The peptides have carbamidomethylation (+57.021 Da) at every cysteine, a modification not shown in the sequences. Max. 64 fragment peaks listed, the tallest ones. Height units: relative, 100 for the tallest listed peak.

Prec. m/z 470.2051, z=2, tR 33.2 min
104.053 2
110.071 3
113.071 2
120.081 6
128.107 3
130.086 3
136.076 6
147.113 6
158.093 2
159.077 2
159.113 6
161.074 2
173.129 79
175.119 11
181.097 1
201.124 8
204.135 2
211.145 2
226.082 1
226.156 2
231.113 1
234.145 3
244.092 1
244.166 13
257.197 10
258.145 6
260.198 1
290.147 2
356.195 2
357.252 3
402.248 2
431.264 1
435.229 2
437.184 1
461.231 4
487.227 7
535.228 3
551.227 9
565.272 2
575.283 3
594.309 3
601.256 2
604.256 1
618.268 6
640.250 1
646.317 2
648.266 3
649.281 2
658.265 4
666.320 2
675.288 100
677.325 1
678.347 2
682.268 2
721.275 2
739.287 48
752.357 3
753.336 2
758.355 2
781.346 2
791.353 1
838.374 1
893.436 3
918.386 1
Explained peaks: 175.119 is y1 +R; 290.147 is y2 +D; 437.184 is y3 +M[Oxidation]; 551.227 is y4 +N; 682.268 is y5 +M; 739.287 is y6 +G; 201.124 is b2 +SI; 258.145 is b3 +G; 158.093 is y1-17; 487.227 is y4-64; 618.268 is y5-64; 675.288 is y6-64; 721.275 is y6-18; 173.129 is a2; 104.053 is imm M
Match: SIGMNM[Oxidation]DR (very high)
Molecular formula: C35H62N12O14S2 | Matched intensity: 67% | Precursor neutral mass: 938.396 Da | Order not fixed by the main ion series: S1-I2

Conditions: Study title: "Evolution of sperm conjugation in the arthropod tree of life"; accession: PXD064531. Experimental condition: organism: Lepyronia quadrangularis; material: spermatostyles (pooled from several males); extract: SDS-PAGE gel slice, in-gel tryptic digest; fraction: gel slice 3. For digestion, trypsin was used. Analysis was carried out on Orbitrap Fusion Lumos.